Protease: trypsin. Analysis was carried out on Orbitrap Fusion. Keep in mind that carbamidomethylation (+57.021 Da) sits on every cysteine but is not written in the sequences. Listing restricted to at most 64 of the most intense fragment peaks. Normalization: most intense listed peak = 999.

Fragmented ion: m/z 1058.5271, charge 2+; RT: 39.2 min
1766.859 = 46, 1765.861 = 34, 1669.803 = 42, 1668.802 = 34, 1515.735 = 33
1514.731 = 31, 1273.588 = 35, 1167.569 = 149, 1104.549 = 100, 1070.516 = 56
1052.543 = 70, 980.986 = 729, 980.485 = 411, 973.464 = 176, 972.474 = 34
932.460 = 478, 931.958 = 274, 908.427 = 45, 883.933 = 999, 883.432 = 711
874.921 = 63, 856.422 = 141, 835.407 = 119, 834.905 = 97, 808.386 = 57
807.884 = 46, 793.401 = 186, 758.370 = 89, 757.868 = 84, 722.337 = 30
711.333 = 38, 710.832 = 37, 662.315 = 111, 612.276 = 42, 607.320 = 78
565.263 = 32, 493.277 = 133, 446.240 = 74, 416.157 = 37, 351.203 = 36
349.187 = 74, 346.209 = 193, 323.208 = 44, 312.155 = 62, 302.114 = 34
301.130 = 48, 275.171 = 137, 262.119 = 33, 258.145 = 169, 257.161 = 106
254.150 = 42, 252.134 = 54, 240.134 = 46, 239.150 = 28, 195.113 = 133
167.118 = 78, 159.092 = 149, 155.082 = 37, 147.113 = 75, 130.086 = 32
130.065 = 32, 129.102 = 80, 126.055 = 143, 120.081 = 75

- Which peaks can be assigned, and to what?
  147.11 is y1; 275.17 is y2; 346.21 is y3; 493.28 is y4; 607.32 is y5; 793.40 is y6; 908.43 is y7; 1104.55 is y9; 1514.73 is y13; 757.87 is y13(2+); 1668.80 is y15; 834.91 is y15(2+); 1765.86 is y16; 883.43 is y16(2+); 931.96 is y17(2+); 980.49 is y18(2+); 254.15 is b3; 351.20 is b4; 130.09 is y1-NH3; 257.16 is y2-H2O; 258.15 is y2-NH3; 874.92 is y16-NH3(2+); 129.10 is a2; 323.21 is a4; 155.08 is PG internal; 167.12 is PP-CO internal; 195.11 is PP internal; 252.13 is PPG internal; 262.12 is NF internal; 301.13 is WN internal; 302.11 is DW internal; 312.16 is PVD internal; 349.19 is PPPG internal; 416.16 is DWN internal; 446.24 is PPPPG internal; 565.26 is PGPPSE internal; 612.28 is PVDWN internal; 120.08 is imm(F); 159.09 is imm(W); 758.37 is y13(2+)+i; 835.41 is y15(2+)+i; 883.93 is y16(2+)+i; 932.46 is y17(2+)+i; 980.99 is y18(2+)+i; 1515.74 is y13+i; 1669.80 is y15+i; 1766.86 is y16+i

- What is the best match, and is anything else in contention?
  GVPPPPGPPSEPVDWNFAQK [almost certain, 99%]

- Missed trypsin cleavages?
  None.

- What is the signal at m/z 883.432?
  The ion y16(2+) gives the peak at m/z 883.432; it corresponds to the last 16 residues (PPGPPSEPVDWNFAQK), charge 2+.

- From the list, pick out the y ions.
  y1, y2, y3, y4, y5, y6, y7, y9, y13, y15, y16, y17 and y18.

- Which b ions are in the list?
  b3 and b4.